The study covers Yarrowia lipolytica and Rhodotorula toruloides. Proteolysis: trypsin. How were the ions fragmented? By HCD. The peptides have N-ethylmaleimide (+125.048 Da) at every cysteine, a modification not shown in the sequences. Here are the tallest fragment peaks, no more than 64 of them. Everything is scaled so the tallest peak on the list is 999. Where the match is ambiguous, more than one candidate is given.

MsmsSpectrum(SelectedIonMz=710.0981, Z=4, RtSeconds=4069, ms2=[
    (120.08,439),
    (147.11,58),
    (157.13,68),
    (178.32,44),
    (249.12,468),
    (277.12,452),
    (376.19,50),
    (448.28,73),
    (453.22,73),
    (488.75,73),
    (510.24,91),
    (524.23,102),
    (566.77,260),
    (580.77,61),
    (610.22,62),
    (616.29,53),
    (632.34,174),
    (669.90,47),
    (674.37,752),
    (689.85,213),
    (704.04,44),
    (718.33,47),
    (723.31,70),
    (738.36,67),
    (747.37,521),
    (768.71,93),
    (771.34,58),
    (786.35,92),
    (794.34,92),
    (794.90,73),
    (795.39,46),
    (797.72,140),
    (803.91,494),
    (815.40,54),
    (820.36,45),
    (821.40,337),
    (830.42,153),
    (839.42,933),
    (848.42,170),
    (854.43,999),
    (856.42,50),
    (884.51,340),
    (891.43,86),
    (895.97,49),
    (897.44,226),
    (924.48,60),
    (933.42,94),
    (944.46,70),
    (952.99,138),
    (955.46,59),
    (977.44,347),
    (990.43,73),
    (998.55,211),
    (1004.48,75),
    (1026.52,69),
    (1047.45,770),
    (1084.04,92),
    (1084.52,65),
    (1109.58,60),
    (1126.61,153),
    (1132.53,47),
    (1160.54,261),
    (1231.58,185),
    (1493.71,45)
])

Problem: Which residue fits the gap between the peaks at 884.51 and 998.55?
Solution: The match is asparagine (N): gap 114.04, residue mass 114.04.

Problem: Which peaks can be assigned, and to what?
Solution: y1 147.11 | y4 448.28 | y6 674.37 | y8 884.51 | y9 998.55 | y10 1126.61 | y11(2+) 632.34 | y12(2+) 689.85 | y13(2+) 747.37 | y14(2+) 803.91 | y15(2+) 839.42 | y16(2+) 895.97 | y17(2+) 924.48 | y18(2+) 952.99 | y19(2+) 1026.52 | y20(2+) 1084.04 | y21(3+) 768.71 | y22(3+) 797.72 | y23(3+) 821.40 | y24(3+) 854.43 | y25(3+) 897.44 | b2 277.12 | b3 376.19 | b7 786.35 | b9 990.43 | b10 1047.45 | b10(2+) 524.23 | b11 1160.54 | b11(2+) 580.77 | b12 1231.58 | b12(2+) 616.29 | b18(2+) 977.44 | y10-NH3 1109.58 | y13-H2O(2+) 738.36 | y14-H2O(2+) 794.90 | y14-NH3(2+) 795.39 | y15-H2O(2+) 830.42 | a2 249.12 | imm F 120.08

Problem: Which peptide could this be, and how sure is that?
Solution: {"FEVASHDFGGIAIDN(deam)HQNPLPESTLK": "very high, 99%"}

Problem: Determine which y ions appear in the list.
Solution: y1, y4, y6, y8, y9, y10, y11, y12, y13, y14, y15, y16, y17, y18, y19, y20, y21, y22, y23, y24 and y25.